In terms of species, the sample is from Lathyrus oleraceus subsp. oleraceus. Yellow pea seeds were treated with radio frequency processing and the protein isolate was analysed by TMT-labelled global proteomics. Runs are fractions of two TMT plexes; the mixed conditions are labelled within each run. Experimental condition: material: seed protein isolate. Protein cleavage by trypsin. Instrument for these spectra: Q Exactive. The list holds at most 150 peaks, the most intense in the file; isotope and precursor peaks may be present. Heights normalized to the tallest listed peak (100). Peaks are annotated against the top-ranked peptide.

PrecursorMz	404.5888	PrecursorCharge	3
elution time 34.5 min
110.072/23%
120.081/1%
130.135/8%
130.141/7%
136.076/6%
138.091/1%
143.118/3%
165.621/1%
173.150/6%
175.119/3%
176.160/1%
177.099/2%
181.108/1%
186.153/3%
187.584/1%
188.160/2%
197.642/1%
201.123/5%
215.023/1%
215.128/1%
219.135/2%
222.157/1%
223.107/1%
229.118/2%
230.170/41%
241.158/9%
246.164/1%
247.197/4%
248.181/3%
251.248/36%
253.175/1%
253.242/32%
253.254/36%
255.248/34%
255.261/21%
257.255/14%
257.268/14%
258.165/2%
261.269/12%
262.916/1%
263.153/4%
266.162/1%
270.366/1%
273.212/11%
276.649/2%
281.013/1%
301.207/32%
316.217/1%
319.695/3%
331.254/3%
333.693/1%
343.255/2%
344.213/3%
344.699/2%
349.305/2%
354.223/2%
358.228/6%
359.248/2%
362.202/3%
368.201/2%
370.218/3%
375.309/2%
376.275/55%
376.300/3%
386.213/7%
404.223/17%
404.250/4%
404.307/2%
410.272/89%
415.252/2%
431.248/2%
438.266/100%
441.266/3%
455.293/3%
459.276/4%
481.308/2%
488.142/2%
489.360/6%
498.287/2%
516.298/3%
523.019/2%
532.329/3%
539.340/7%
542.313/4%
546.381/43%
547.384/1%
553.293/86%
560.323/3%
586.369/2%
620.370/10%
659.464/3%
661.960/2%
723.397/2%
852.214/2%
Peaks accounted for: 438.27 [b2], 410.27 [a2], 553.29 [b3], 376.28 [y1], 546.38 [y3], 230.17 [tag ion], 301.21 [b1], 110.07 [H immonium], 273.21 [a1], 130.14 [reporter], 130.14 [reporter], 489.36 [y2], 201.12 [internal DL-CO], 362.20 [b5++], 659.46 [y4], 723.40 [b5], 229.12 [internal DL], 359.25 [y1-NH3], 333.69 [b4++], 547.38 [y3 isotope]
Assignment: (tmt)-AHDLGLK(tmt)
Confidence: 0.99
Error: +0.5 ppm
Intensity explained: 57%
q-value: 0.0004
Observed mass: 1210.745 Da